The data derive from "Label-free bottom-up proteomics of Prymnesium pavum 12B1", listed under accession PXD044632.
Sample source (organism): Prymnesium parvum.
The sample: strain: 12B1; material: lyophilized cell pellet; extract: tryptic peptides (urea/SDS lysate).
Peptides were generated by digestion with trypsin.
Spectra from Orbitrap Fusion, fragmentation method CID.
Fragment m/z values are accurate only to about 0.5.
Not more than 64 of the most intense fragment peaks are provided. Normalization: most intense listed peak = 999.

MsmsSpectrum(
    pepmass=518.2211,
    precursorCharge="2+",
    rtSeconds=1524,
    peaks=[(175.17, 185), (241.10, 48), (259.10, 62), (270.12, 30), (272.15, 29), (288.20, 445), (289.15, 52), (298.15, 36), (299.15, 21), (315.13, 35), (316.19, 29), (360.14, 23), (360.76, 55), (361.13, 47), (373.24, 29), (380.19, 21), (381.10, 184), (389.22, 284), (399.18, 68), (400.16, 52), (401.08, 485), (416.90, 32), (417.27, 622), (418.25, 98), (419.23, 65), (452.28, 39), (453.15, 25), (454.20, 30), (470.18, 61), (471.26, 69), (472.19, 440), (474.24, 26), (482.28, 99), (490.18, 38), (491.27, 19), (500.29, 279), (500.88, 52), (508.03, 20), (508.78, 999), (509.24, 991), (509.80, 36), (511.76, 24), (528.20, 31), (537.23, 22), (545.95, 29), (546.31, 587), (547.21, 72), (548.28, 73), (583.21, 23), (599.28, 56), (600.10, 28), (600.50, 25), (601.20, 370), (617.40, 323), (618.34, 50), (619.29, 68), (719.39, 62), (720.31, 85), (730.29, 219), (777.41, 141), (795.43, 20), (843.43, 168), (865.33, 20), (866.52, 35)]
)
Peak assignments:
175.17 → y1 +R
288.20 → y2 +L
417.27 → y3 +E
546.31 → y4 +E
617.40 → y5 +A
777.41 → y6 +C(cam)
389.22 → y6(2+)
259.10 → b2 +EE
490.18 → b4 +C(cam)A
619.29 → b5 +E
599.28 → y5-H2O
241.10 → b2-H2O
401.08 → b3-H2O
472.19 → b4-H2O
601.20 → b5-H2O
730.29 → b6-H2O
843.43 → b7-H2O
720.31 → a6
508.78 → prec-H2O(2+)
418.25 → y3 M+1
547.21 → y4 M+1
600.10 → y5-H2O M+1
618.34 → y5 M+1
Best hit: EEC(cam)AEELR
Conf.: 99%
Calculated mass: 1034.4339 Da | Error: -6.0 ppm | Cleavages seen: 6 of 7 | Stretches of unproven order: none